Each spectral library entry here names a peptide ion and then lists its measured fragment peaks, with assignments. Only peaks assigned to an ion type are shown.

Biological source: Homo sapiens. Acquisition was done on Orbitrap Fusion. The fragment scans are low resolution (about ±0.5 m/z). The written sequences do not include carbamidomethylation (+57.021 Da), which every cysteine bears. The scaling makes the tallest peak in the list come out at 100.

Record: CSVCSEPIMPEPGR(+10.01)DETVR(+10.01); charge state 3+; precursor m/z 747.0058
m/z: 185.12 Int.: 18 "y1"
m/z: 220.04 Int.: 11 "a2"
m/z: 230.09 Int.: 19 "b2-H2O"
m/z: 248.03 Int.: 19 "b2"
m/z: 329.09 Int.: 29 "b3-H2O"
m/z: 347.08 Int.: 14 "b3"
m/z: 385.20 Int.: 8 "y3"
m/z: 475.31 Int.: 22 "y8(2+)"
m/z: 514.27 Int.: 12 "y4"
m/z: 572.39 Int.: 67 "b10-H2O(2+)"
m/z: 588.38 Int.: 19 "y10(2+)"
m/z: 758.94 Int.: 100 "y13(2+)"
m/z: 823.35 Int.: 14 "y14(2+)"
m/z: 834.38 Int.: 12 "y7-H2O"
m/z: 867.01 Int.: 60 "y15(2+)"
m/z: 931.47 Int.: 11 "y8-H2O"
m/z: 947.08 Int.: 76 "y16(2+)"
m/z: 949.38 Int.: 27 "y8"
m/z: 950.47 Int.: 10 "y8 isotope"
m/z: 996.60 Int.: 29 "y17(2+)"
m/z: 1046.44 Int.: 68 "b9-H2O"
m/z: 1047.40 Int.: 46 "b9-H2O isotope"
m/z: 1143.48 Int.: 10 "b10-H2O"
m/z: 1144.48 Int.: 7 "b10-H2O isotope"
Assignment confidence: 99%

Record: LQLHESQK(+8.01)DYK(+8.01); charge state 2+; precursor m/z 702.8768
m/z: 136.01 Int.: 20 "imm Y"
m/z: 137.06 Int.: 92 "y1-H2O"
m/z: 155.04 Int.: 41 "y1"
m/z: 225.10 Int.: 23 "b2-NH3"
m/z: 242.09 Int.: 100 "b2"
m/z: 300.08 Int.: 14 "y2-H2O"
m/z: 318.15 Int.: 97 "y2"
m/z: 433.18 Int.: 15 "y3"
m/z: 464.25 Int.: 20 "a4"
m/z: 492.26 Int.: 17 "b4"
m/z: 525.90 Int.: 49 "y8(2+)"
m/z: 544.35 Int.: 29 "b9(2+)"
m/z: 582.39 Int.: 29 "y9(2+)"
m/z: 621.34 Int.: 26 "b5"
m/z: 622.21 Int.: 12 "b5 isotope"
m/z: 646.50 Int.: 14 "y10(2+)"
m/z: 693.91 Int.: 48 "precursor-H2O(2+)"
m/z: 784.39 Int.: 44 "y6"
m/z: 818.36 Int.: 12 "b7-H2O"
m/z: 913.41 Int.: 49 "y7"
m/z: 914.37 Int.: 23 "y7 isotope"
m/z: 1050.44 Int.: 62 "y8"
m/z: 1051.48 Int.: 33 "y8 isotope"
m/z: 1069.51 Int.: 19 "b9-H2O"
m/z: 1087.46 Int.: 31 "b9"
m/z: 1088.55 Int.: 14 "b9 isotope"
m/z: 1163.49 Int.: 53 "y9"
m/z: 1164.52 Int.: 28 "y9 isotope"
Assignment confidence: 99%

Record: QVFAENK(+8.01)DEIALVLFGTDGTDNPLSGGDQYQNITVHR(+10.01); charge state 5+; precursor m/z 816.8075
m/z: 185.11 Int.: 37 "y1"
m/z: 200.12 Int.: 27 "a2"
m/z: 211.15 Int.: 14 "y3(2+) or b2-NH3"
m/z: 228.05 Int.: 21 "b2"
m/z: 322.20 Int.: 34 "y2"
m/z: 421.18 Int.: 20 "y3"
m/z: 522.27 Int.: 44 "y4"
m/z: 627.46 Int.: 49 "b11(2+)"
m/z: 683.99 Int.: 28 "b12(2+)"
m/z: 689.27 Int.: 25 "b6"
m/z: 699.44 Int.: 21 "y12(2+)"
m/z: 733.59 Int.: 17 "b13(2+)"
m/z: 749.44 Int.: 34 "y6"
m/z: 799.43 Int.: 100 "y14(2+)"
m/z: 807.39 Int.: 13 "b7-H2O"
m/z: 808.35 Int.: 17 "b7-NH3"
m/z: 848.02 Int.: 74 "y15(2+)"
m/z: 877.43 Int.: 27 "y7"
m/z: 878.42 Int.: 16 "y7 isotope"
m/z: 905.41 Int.: 16 "y25(3+) or y16(2+)"
m/z: 923.43 Int.: 13 "b8-NH3"
m/z: 1040.50 Int.: 19 "y8"
m/z: 1041.56 Int.: 31 "y19(2+)"
m/z: 1052.40 Int.: 19 "b9-NH3"
m/z: 1053.51 Int.: 13 "b9-NH3 isotope"
m/z: 1140.54 Int.: 14 "y21-H2O(2+)"
m/z: 1168.62 Int.: 17 "y9"
m/z: 1236.60 Int.: 16 "b11-NH3"
m/z: 1253.57 Int.: 16 "b11"
m/z: 1397.54 Int.: 17 "y12"
m/z: 1484.60 Int.: 21 "y13"
m/z: 1485.58 Int.: 19 "y13 isotope"
Assignment confidence: 99%

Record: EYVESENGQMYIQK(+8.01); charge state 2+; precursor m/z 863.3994
m/z: 155.06 Int.: 26 "y1"
m/z: 265.07 Int.: 100 "a2"
m/z: 275.05 Int.: 21 "b2-H2O"
m/z: 283.20 Int.: 27 "y2"
m/z: 293.07 Int.: 69 "b2"
m/z: 374.18 Int.: 23 "b3-H2O"
m/z: 392.13 Int.: 19 "b3"
m/z: 396.28 Int.: 26 "y3"
m/z: 503.16 Int.: 13 "b4-H2O"
m/z: 559.34 Int.: 42 "y4"
m/z: 690.34 Int.: 23 "y5"
m/z: 691.39 Int.: 12 "y5 isotope"
m/z: 854.47 Int.: 22 "precursor-H2O(2+)"
m/z: 875.36 Int.: 28 "y7"
m/z: 876.24 Int.: 11 "y7 isotope"
m/z: 989.44 Int.: 34 "y8"
m/z: 990.37 Int.: 15 "y8 isotope"
m/z: 1118.42 Int.: 13 "y9"
m/z: 1205.46 Int.: 50 "y10"
m/z: 1206.42 Int.: 23 "y10 isotope"
m/z: 1316.52 Int.: 11 "y11-H2O"
m/z: 1334.52 Int.: 42 "y11"
m/z: 1335.51 Int.: 25 "y11 isotope"
Assignment confidence: 99%

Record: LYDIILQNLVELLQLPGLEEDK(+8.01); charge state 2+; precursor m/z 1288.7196
m/z: 392.14 Int.: 38 "b3"
m/z: 477.19 Int.: 15 "a4"
m/z: 505.28 Int.: 24 "b4"
m/z: 528.19 Int.: 13 "y4"
m/z: 590.23 Int.: 11 "a5"
m/z: 600.29 Int.: 13 "b5-H2O"
m/z: 618.30 Int.: 18 "b5"
m/z: 641.26 Int.: 18 "y5"
m/z: 698.34 Int.: 12 "y6"
m/z: 777.39 Int.: 15 "y7-H2O"
m/z: 795.37 Int.: 100 "y7"
m/z: 796.37 Int.: 50 "y7 isotope"
m/z: 908.42 Int.: 23 "y8"
m/z: 956.50 Int.: 10 "b8-NH3"
m/z: 1019.53 Int.: 13 "y9-NH3"
m/z: 1036.46 Int.: 16 "y9"
m/z: 1086.62 Int.: 15 "b9"
m/z: 1087.64 Int.: 12 "b9 isotope"
m/z: 1149.58 Int.: 19 "y10"
m/z: 1150.57 Int.: 13 "y10 isotope"
m/z: 1391.64 Int.: 16 "y12"
Assignment confidence: 99%

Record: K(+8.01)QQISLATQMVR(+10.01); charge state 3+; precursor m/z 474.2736
m/z: 167.06 Int.: 19 "y1-H2O"
m/z: 185.13 Int.: 100 "y1"
m/z: 267.10 Int.: 19 "y2-NH3"
m/z: 297.32 Int.: 17 "b5(2+)"
m/z: 393.25 Int.: 16 "b3"
m/z: 415.23 Int.: 56 "y3"
m/z: 526.26 Int.: 27 "y4-NH3"
m/z: 543.25 Int.: 42 "y4"
m/z: 575.28 Int.: 30 "b5-H2O"
m/z: 593.30 Int.: 35 "b5"
m/z: 644.27 Int.: 65 "y5"
m/z: 645.27 Int.: 19 "y5 isotope"
m/z: 706.39 Int.: 18 "b6"
m/z: 715.35 Int.: 43 "y6"
Assignment confidence: 99%